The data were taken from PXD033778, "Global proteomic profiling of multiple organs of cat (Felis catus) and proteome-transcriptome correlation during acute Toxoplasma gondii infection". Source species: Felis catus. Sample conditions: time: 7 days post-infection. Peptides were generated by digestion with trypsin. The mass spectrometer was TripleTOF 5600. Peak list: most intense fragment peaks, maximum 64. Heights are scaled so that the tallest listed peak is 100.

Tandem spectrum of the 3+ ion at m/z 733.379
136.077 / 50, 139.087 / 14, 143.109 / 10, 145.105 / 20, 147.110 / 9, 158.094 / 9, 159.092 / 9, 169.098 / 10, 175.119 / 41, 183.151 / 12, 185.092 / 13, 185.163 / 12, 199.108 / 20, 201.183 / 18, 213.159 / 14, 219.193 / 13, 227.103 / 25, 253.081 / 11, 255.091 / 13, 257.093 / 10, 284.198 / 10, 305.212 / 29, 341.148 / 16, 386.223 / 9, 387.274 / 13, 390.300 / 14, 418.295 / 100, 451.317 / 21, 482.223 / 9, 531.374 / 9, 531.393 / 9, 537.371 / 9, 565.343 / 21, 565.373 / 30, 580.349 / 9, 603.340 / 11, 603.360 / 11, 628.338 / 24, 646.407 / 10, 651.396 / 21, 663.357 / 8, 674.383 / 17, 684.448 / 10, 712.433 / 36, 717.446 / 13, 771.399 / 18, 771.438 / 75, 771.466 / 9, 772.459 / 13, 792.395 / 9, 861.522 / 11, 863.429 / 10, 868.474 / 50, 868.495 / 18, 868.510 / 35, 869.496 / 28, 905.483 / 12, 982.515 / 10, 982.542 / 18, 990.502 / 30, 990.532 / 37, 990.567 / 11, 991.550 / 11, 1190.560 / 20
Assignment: (+304.21)-IFFYDPENPPASEVIR, almost certain, 99%
Mods: an iTRAQ 8-plex tag on the N-terminus
Chemical formula: C96[13C]7H152N23[15N]O29
Theoretical neutral mass: 2197.1362 Da
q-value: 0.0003
From protein: Paraoxonase (PON1, A0ABI7WBS0)
Protein's organism: Felis catus
Precursor neutral mass: 2197.115 Da
Residues whose order the peaks leave open: Y4-D5, P6-E7, S12-E13, V14-I15
Ion assignments: y1 +R = 175.119, y3 +VI = 387.274, y5 +SE = 603.340, y6 +A = 674.383, y7 +P = 771.438, y7++ = 386.223, y8 +P = 868.495, y9 +N = 982.542, b1 +(+304.21)-I = 418.295, b2 +F = 565.373, b3 +F = 712.433, b5 +YD = 990.532, y1-NH3 = 158.094, a1 = 390.300, a2 = 537.371, a3 = 684.448, internal PA = 169.098, internal PE-CO = 199.108, internal VI = 213.159, internal PE = 227.103, internal PEN = 341.148, internal PPASE = 482.223, imm. Y = 136.077, whole tag = 305.212